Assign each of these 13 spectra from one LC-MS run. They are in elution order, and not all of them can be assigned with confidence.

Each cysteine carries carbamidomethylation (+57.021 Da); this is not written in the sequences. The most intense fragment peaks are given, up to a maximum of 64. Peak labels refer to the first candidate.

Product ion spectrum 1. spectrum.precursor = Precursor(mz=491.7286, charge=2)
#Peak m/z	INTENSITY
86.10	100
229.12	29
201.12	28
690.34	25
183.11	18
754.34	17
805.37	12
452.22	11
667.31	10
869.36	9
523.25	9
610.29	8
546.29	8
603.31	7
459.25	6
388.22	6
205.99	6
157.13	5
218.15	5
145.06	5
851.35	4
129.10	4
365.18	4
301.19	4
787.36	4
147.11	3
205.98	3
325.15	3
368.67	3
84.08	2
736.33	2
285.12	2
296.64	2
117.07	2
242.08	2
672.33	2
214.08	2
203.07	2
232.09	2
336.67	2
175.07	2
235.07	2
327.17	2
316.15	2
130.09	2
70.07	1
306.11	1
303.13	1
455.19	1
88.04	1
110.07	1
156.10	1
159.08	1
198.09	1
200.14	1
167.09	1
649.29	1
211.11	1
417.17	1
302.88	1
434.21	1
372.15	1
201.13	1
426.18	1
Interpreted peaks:
- 84.08: Imm-K-NH3
- 86.10: Imm-L/I
- 88.04: Imm-D
- 117.07: internal-SG-CO
- 129.10: y1-H2O
- 130.09: y1-NH3
- 145.06: internal-SG
- 147.11: y1
- 159.08: internal-SA
- 175.07: internal-DS-CO
- 200.14: y2-H2O
- 201.12: a2
- 203.07: internal-DS
- 211.11: b2-H2O
- 214.08: internal-SGS-H2O
- 218.15: y2
- 229.12: b2
- 232.09: internal-SGS
- 235.07: internal-SM[Oxidation]
- 296.64: y6-H2O++
- 301.19: y3-CH4SO
- 303.13: internal-SGSA
- 306.11: internal-ASM[Oxidation]
- 316.15: b3
- 325.15: y7-H2O++
- 365.18: y3
- 368.67: y8-H2O++
- 388.22: y4-CH4SO
- 426.18: y9-H2O++
- 434.21: y4-H2O
- 452.22: y4
- 459.25: y5-CH4SO
- 523.25: y5
- 546.29: y6-CH4SO
- 603.31: y7-CH4SO
- 610.29: y6
- 649.29: y7-H2O
- 667.31: y7
- 690.34: y8-CH4SO
- 736.33: y8-H2O
- 754.34: y8
- 805.37: y9-CH4SO
- 851.35: y9-H2O
- 869.36: y9
Proposed sequence: LDSGSASM[Oxidation]AK - confident, 99%

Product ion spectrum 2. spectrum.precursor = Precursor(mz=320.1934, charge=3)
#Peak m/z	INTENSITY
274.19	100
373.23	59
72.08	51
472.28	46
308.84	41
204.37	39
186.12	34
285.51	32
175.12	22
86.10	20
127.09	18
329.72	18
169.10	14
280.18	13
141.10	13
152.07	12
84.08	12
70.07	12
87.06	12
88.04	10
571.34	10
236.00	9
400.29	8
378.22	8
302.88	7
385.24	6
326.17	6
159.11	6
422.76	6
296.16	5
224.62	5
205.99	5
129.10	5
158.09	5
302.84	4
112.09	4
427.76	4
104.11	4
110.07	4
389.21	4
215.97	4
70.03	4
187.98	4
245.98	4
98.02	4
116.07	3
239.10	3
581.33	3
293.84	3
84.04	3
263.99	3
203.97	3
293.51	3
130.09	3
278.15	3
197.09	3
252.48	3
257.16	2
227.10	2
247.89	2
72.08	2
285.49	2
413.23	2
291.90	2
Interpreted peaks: nothing assigned
Proposed sequence: no reliable match

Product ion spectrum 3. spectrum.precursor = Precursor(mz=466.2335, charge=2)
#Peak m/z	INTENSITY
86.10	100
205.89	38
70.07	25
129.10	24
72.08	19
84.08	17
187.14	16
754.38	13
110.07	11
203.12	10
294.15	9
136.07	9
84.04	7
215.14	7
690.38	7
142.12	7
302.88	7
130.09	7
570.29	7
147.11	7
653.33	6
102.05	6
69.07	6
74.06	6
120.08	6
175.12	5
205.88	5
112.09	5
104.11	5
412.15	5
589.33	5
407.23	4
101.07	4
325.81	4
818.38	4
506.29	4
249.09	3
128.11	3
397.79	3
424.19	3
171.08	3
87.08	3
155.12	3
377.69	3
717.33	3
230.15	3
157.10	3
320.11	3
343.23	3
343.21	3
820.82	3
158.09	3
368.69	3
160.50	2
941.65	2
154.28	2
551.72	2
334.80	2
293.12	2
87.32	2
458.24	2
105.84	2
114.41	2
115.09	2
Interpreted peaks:
- 74.06: Imm-T
- 84.08: Imm-K-NH3
- 86.10: Imm-L/I
- 129.10: y1-H2O
- 130.09: y1-NH3
- 136.07: Imm-Y
- 147.11: y1
- 187.14: a2
- 215.14: b2
- 230.15: y2-CH4SO
- 294.15: y2
- 343.23: y3-CH4SO
- 407.23: y3
- 412.15: internal-TM[Oxidation]Y
- 424.19: internal-M[Oxidation]YL
- 506.29: y4-CH4SO
- 570.29: y4
- 653.33: y5-CH4SO
- 717.33: y5
- 754.38: y6-CH4SO
- 818.38: y6
Proposed sequence: ITM[Oxidation]YLM[Oxidation]K - confident, 99%

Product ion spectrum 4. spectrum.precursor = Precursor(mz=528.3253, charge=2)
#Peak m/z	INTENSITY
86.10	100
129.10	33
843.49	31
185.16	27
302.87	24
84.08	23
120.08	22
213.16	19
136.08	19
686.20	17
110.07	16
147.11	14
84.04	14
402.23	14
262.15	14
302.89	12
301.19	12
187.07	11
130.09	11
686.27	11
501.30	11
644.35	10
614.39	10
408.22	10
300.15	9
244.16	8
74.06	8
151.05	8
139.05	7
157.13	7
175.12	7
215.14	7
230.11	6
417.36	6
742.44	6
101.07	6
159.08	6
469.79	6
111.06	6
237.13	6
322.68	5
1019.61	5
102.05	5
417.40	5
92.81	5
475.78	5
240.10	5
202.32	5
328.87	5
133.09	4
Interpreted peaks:
- 74.06: Imm-T
- 84.04: Imm-Q-NH3
- 84.08: Imm-K-NH3
- 86.10: Imm-L/I
- 101.07: Imm-Q
- 129.10: y1-H2O
- 130.09: y1-NH3
- 147.11: y1
- 159.08: internal-TG
- 185.16: a2
- 213.16: b2
- 215.14: internal-LT
- 230.11: internal-TQ
- 244.16: y2
- 301.19: y3
- 402.23: y4
- 469.79: y9-H2O++
- 501.30: y5
- 614.39: y6
- 742.44: y7
- 843.49: y8
Proposed sequence: VLTQLVTGPK - confident, 99%

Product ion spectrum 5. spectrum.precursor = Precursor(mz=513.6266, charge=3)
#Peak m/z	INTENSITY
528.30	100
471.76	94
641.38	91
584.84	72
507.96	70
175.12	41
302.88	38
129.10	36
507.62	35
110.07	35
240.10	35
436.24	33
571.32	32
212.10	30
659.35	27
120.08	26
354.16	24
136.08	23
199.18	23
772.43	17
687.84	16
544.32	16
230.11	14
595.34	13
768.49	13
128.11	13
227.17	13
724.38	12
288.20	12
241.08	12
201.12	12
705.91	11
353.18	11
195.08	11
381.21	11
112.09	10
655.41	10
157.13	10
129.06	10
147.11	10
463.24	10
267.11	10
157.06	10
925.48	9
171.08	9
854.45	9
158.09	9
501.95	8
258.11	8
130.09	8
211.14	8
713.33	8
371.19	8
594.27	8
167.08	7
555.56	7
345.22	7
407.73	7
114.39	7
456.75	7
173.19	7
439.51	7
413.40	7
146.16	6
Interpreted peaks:
- 112.09: Imm-R-NH3
- 129.06: internal-AG
- 158.09: y1-NH3
- 175.12: y1
- 199.18: internal-LL-CO
- 227.17: internal-LL
- 230.11: a2
- 240.10: b2-H2O
- 241.08: b2-NH3
- 258.11: b2
- 345.22: y3
- 353.18: b3-H2O
- 354.16: b3-NH3
- 371.19: b3
- 407.73: y7++
- 436.24: y8++
- 463.24: y9-NH3++
- 471.76: y9++
- 507.62: prec-H2O+++
- 528.30: y10++
- 571.32: y5
- 584.84: y11++
- 641.38: y12++
- 705.91: y13++
- 854.45: y8-NH3
- 925.48: y9-NH3
Proposed sequence: QELLLAGSRPELGR - confident, 99%

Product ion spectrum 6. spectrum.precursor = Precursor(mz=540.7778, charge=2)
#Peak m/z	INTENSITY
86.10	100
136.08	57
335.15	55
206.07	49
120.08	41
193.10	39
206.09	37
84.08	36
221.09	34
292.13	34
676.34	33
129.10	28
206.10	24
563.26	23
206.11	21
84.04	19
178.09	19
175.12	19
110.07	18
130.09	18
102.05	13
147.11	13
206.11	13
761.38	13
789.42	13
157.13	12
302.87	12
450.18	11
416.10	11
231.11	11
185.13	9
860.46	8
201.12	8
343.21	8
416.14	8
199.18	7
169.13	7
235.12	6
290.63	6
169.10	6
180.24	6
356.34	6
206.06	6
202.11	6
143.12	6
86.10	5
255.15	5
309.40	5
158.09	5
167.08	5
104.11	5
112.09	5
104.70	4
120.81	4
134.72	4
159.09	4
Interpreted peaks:
- 86.10: Imm-L/I
- 112.09: Imm-R-NH3
- 136.08: Imm-Y
- 157.13: internal-AL-CO
- 158.09: y1-NH3
- 175.12: y1
- 185.13: internal-AL
- 193.10: a2
- 221.09: b2
- 292.13: b3
- 335.15: y2
- 450.18: y3
- 563.26: y4
- 676.34: y5
- 789.42: y6
- 860.46: y7
Proposed sequence: GYALLIDCR - confident, 99%

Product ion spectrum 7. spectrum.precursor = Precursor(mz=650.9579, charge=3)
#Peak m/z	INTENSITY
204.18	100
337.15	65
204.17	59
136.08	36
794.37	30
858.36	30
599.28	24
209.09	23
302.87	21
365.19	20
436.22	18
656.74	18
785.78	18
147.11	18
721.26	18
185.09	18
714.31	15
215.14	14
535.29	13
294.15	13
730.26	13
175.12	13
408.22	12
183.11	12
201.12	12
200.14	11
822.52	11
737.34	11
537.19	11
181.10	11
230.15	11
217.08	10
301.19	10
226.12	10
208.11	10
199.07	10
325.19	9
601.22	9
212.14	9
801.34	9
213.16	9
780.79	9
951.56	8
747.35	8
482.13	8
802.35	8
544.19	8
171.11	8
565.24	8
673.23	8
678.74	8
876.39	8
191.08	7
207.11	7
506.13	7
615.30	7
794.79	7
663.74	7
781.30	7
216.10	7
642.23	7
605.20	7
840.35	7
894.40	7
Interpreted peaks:
- 147.11: y1
- 171.11: b2
- 230.15: a3
- 294.15: y2
- 301.19: y3-CH4SO
- 365.19: y3
- 535.29: y5-CH4SO
- 565.24: b5
- 599.28: y5
- 714.31: y6
- 737.34: y7-CH4SO
- 747.35: b7-H2O
- 794.37: y8-CH4SO
- 801.34: y7
- 840.35: y8-H2O
- 858.36: y8
- 876.39: b8-H2O
- 894.40: b8
Proposed sequence: LGSFCLSEAGAGSDSFAM[Oxidation]K - confident, 99%

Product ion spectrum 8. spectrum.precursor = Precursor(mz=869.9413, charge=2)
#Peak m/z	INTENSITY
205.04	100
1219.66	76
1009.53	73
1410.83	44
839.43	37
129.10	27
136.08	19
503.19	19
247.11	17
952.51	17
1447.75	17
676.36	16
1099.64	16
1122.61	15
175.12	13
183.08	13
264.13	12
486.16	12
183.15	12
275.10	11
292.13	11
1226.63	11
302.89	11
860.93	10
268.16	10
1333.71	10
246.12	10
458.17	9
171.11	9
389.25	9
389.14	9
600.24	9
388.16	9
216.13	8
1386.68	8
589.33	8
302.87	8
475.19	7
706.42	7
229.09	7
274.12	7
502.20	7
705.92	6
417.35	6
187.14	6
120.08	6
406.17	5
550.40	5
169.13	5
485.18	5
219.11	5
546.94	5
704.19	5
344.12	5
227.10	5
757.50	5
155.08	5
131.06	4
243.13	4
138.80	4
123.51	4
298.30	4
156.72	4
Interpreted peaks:
- 136.08: Imm-Y
- 171.11: internal-IG
- 175.12: y1
- 229.09: internal-NN
- 264.13: a2
- 268.16: internal-PIG
- 274.12: b2-H2O
- 275.10: b2-NH3
- 292.13: b2
- 388.16: b3-H2O
- 389.14: b3-NH3
- 389.25: y3
- 406.17: b3
- 502.20: b4-H2O
- 503.19: b4-NH3
- 589.33: y5
- 600.24: b5-NH3
- 676.36: y6
- 839.43: y7
- 860.93: prec-H2O++
- 952.51: y8
- 1009.53: y9
- 1122.61: y10
- 1219.66: y11
- 1333.71: y12
- 1447.75: y13
Proposed sequence: QYNNPIGLYSAETLR - confident, 99%

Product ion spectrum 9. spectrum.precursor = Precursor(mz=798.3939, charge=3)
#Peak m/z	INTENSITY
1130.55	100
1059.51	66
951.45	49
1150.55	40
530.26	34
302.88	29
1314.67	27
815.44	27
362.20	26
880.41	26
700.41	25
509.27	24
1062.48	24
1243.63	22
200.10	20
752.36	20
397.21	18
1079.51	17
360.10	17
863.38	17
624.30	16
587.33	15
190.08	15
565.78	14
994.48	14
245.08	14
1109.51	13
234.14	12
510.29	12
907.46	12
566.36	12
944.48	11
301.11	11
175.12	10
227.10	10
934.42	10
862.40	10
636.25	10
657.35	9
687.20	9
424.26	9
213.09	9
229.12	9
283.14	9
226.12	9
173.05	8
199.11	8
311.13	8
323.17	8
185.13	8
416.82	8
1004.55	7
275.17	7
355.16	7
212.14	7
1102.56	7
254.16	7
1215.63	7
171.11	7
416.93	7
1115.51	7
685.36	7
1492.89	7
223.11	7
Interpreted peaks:
- 171.11: internal-AV
- 185.13: internal-AL
- 200.10: internal-AQ
- 229.12: internal-ID
- 245.08: internal-DE
- 254.16: b2
- 275.17: y2
- 360.10: internal-DED
- 362.20: y3
- 424.26: b4
- 509.27: y4
- 530.26: b9++
- 565.78: b10++
- 587.33: b5
- 624.30: y5
- 700.41: b6
- 752.36: y6
- 815.44: b7
- 862.40: y7-H2O
- 863.38: y7-NH3
- 880.41: y7
- 934.42: y8-NH3
- 944.48: b8
- 951.45: y8
- 1059.51: b9
- 1062.48: y9-NH3
- 1079.51: y9
- 1102.56: a10
- 1115.51: b20-NH3++
- 1130.55: b10
- 1150.55: y10
- 1215.63: a11
- 1243.63: b11
- 1314.67: b12
Proposed sequence: RPAVYIDEDALAQAQQDFSQK - confident, 99%

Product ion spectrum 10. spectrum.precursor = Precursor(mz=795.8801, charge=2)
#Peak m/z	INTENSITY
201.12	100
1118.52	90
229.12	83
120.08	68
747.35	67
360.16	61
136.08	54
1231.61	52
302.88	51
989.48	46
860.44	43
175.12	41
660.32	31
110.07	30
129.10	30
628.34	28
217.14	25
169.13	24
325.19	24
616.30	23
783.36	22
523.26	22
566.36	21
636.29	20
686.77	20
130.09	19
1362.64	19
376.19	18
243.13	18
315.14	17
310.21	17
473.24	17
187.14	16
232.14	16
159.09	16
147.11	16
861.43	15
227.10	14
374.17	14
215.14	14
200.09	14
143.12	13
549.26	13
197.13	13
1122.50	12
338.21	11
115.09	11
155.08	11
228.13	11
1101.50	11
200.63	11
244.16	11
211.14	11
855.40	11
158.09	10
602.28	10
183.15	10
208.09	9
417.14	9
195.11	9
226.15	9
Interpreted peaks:
- 110.07: Imm-H
- 120.08: Imm-F
- 158.09: y1-NH3
- 175.12: y1
- 201.12: a2
- 215.14: internal-IE-CO
- 229.12: b2
- 243.13: internal-IE
- 360.16: b3
- 374.17: internal-MIE
- 376.19: y3
- 473.24: b4
- 523.26: y4
- 602.28: b5
- 616.30: y10++
- 660.32: y5
- 747.35: y6
- 860.44: y7
- 989.48: y8
- 1101.50: y9-NH3
- 1118.52: y9
- 1231.61: y10
- 1362.64: y11
Proposed sequence: DIMIEELSHFSNR - confident, 99%

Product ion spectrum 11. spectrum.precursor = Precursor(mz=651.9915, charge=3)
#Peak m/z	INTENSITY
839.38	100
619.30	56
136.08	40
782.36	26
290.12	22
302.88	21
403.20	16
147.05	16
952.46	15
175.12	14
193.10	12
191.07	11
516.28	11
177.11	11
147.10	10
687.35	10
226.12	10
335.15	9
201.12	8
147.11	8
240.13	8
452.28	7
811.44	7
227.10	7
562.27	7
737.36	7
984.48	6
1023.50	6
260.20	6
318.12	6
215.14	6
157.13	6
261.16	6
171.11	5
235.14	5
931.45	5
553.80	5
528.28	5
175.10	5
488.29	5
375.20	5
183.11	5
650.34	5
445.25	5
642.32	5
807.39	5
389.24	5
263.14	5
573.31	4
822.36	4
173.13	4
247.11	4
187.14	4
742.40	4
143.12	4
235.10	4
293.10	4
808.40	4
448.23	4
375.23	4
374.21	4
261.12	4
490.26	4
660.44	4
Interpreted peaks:
- 136.08: Imm-Y
- 143.12: internal-LG-CO
- 171.11: internal-LG
- 175.12: y1
- 226.12: b3-CH4SO
- 261.12: internal-M[Oxidation]L
- 290.12: b3
- 318.12: y2-NH3
- 335.15: y2
- 374.21: internal-M[Oxidation]LL
- 375.20: a4
- 403.20: b4
- 445.25: internal-AM[Oxidation]LL
- 448.23: y3
- 452.28: b5-CH4SO
- 488.29: a5
- 516.28: b5
- 562.27: y4
- 573.31: b6
- 619.30: y5
- 642.32: b7-H2O
- 782.36: y6
- 822.36: y7-NH3
- 839.38: y7
- 931.45: b10
- 952.46: y8
- 984.48: b11-H2O
- 1023.50: y9
Proposed sequence: AAM[Oxidation]LLGSVGDALGYGNICR - probable, 90%

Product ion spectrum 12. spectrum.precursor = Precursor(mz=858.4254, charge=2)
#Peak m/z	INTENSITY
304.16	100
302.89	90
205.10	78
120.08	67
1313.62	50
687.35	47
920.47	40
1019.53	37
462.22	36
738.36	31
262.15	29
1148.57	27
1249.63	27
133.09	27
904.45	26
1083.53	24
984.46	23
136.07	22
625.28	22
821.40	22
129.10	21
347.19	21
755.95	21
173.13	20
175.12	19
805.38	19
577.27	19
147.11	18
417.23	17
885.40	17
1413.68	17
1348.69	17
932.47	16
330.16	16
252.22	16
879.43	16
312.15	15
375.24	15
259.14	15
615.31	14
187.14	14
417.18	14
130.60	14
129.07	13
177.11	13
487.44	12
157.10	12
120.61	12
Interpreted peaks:
- 120.08: Imm-F
- 129.10: y1-H2O
- 136.07: Imm-Y
- 147.11: y1
- 157.10: internal-GV
- 205.10: b2
- 304.16: b3
- 330.16: y3-NH3
- 347.19: y3
- 462.22: y4
- 615.31: b6-H2O
- 625.28: y5
- 738.36: y6
- 821.40: y7-CH4SO
- 885.40: y7
- 920.47: y8-CH4SO
- 984.46: y8
- 1019.53: y9-CH4SO
- 1083.53: y9
- 1148.57: y10-CH4SO
- 1249.63: y11-CH4SO
- 1313.62: y11
- 1348.69: y12-CH4SO
Proposed sequence: FGVVTEVVM[Oxidation]IYDAEK - probable, 90%

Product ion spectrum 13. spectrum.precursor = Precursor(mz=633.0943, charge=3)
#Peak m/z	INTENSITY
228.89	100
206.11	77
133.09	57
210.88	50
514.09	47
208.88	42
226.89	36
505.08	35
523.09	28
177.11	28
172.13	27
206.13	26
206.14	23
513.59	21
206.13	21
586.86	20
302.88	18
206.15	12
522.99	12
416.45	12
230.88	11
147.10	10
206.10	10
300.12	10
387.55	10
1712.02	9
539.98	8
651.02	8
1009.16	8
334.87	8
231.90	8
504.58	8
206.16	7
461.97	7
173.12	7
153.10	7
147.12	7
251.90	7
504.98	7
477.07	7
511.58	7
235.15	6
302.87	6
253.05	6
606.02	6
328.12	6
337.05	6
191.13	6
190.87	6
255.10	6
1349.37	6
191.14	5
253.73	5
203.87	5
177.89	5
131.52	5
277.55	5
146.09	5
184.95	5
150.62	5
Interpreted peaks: nothing assigned
Proposed sequence: no reliable match

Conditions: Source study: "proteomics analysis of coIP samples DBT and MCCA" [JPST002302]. Organism of origin: Mus musculus. Co-immunoprecipitation proteomics from mouse hearts to examine interaction partners of BCKDH complex component DBT and of MCCA in wild type versus mitolnc-deficient mice. Specific antibody pull-downs are compared with IgG control pull-downs, with three biological replicates per group, each analysed as several runs. Digestion was done with trypsin. Fragmentation was carried out by HCD, with Q Exactive as the instrument.